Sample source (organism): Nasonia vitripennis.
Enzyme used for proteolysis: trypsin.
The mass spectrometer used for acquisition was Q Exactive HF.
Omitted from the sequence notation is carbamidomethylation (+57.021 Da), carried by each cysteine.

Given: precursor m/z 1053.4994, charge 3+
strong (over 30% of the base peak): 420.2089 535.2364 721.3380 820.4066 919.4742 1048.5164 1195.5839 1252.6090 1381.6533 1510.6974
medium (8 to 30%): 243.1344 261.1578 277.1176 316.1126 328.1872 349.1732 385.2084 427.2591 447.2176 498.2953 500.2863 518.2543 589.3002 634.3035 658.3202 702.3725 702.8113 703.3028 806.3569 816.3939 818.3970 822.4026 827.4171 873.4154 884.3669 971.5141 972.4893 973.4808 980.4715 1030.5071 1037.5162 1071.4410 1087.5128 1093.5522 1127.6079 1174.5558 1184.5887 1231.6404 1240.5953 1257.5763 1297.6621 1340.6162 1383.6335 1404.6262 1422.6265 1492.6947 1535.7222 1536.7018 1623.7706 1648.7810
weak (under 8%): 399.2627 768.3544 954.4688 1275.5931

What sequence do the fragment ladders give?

For the precursor at m/z 1053.4994 in charge state 3+, the neutral mass is 3157.476 Da.

Here is the y series, read from the C-terminus and starting from water plus a proton (19.018):
y 349.1732: +330.1554 = a gap (residues unknown)
y 420.2089: +71.0357 = A
y 535.2364: +115.0275 = D
y 634.3035: +99.0671 = V
y 721.3380: +87.0345 = S
y 820.4066: +99.0686 = V
y 919.4742: +99.0676 = V
y 1048.5164: +129.0422 = E
y 1195.5839: +147.0675 = F
y 1252.6090: +57.0251 = G
y 1381.6533: +129.0443 = E
y 1510.6974: +129.0441 = E
y 1623.7706: +113.0732 = L/I
Gap from the last y ion to MH+: 1534.71 = a gap (residues unknown)

b fragments, read from the N-terminus, starting with one proton (1.007):
b 328.1872: +327.1799 = a gap (residues unknown)
b 427.2591: +99.0719 = V
b 498.2953: +71.0362 = A
b 658.3202: +160.0249 = C(+57.02)
b 816.3939: +158.0737 = a mass that would fit A + S, or G + T
b 873.4154: +57.0215 = G
b 972.4893: +99.0739 = V
b 1087.5128: +115.0235 = D
b 1174.5558: +87.0430 = S
b 1275.5931: +101.0373 = T
b 1422.6265: +147.0334 = M(+15.99)
b 1535.7222: +113.0957 = L/I

Result: {327.1799}VAC{158.0737}GVDSTM[Oxidation]LLEEGFEVVSVDA{330.1554}, incomplete where a mass is shown. L is written for L/I.

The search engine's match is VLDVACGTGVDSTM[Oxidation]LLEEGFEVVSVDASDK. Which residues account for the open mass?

VLD accounts for the 327.1799 gap (calc. 327.179).
GT accounts for the 158.0737 gap (calc. 158.069).
SDK accounts for the 330.1554 gap (calc. 330.154).
The whole peptide comes to 3157.468 Da, against 3157.476 measured.

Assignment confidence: almost certain
Ion assignments: int(LE) at 243.13; int(FE) at 277.12; int(EEG) at 316.11; b3 at 328.19; y3 at 349.17; a4 at 399.26; y4 at 420.21; b4 at 427.26; b5 at 498.30; y5 at 535.24; y6 at 634.30; b6 at 658.32; y7 at 721.34; b8 at 816.39; y8 at 820.41; b9 at 873.42; y9 at 919.47; b10-H2O at 954.47; b10 at 972.49; y10-H2O at 1030.51; y10 at 1048.52; b11 at 1087.51; b12 at 1174.56; y11 at 1195.58; y12 at 1252.61; b13-H2O at 1257.58; b13 at 1275.59; y13 at 1381.65; b14-H2O at 1404.63; b14 at 1422.63; y14-H2O at 1492.69; y14 at 1510.70; b15 at 1535.72; y15 at 1623.77; b16 at 1648.78